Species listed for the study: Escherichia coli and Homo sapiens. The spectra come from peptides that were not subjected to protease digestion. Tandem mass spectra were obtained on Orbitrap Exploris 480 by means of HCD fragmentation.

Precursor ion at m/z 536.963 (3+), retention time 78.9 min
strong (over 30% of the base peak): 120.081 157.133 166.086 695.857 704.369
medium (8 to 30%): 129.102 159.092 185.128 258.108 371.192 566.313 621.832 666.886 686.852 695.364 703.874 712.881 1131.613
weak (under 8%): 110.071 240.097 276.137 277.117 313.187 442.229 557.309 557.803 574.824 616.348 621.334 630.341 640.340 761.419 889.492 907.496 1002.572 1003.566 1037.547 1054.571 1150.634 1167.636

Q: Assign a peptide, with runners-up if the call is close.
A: AIQELFKRISEQF (prob. 0.99)

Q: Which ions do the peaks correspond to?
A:
* 120.08 = F immonium
* 157.13 = a2
* 166.09 = y1
* 185.13 = b2
* 240.10 = internal QE-H2O
* 258.11 = internal QE
* 277.12 = y2-NH3
* 313.19 = b3
* 371.19 = internal IQE
* 442.23 = b4
* 640.34 = y10-NH3 2+
* 703.87 = y11-H2O 2+
* 704.37 = y11-NH3 2+
* 712.88 = y11 2+
* 889.49 = y7-H2O
* 907.50 = y7
* 1037.55 = y8-NH3
* 1054.57 = y8
* 1150.63 = y9-NH3

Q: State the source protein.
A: Tubulin beta-3 chain (TUBB3, Q13509, Homo sapiens), residues 373 to 385 (other genes whose proteins hold it: 6).

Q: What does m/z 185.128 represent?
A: Ion: b2. m/z: 185.128. Corresponds to the first 2 residues (AI), charge 1+.

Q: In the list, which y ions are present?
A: y1, y7, y8 and y11.